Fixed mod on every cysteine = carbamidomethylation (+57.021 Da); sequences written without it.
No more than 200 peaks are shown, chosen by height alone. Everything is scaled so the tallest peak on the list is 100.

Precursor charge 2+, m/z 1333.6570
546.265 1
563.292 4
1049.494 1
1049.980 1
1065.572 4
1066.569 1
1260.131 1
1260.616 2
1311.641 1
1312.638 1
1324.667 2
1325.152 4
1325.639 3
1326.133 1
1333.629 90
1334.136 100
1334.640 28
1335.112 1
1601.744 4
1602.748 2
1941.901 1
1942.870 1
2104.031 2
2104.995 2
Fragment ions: 546.265 is y(5)-17 | 563.292 is y(5) | 1049.494 is y(18)^2 | 1065.572 is y(9) | 1066.569 is y(9) iso1 | 1311.641 is y(11) | 1312.638 is y(11) iso1 | 1324.667 is precursor-18^2 | 1325.152 is precursor-17^2 | 1601.744 is b(14) | 1602.748 is b(14) iso1 | 1941.901 is y(17) | 2104.031 is b(18)
Suggested sequence: NLVLERPSTSEEMDFLLEPGSRF
Posterior probability: 0.60
Other contenders: nothing close
Measured neutral mass: 2665.299 Da

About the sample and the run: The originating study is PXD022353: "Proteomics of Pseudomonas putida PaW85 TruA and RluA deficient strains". Species sampled: Pseudomonas putida KT2440. Digestion of the proteins employed trypsin. Measurements were performed with LTQ Orbitrap XL as the instrument.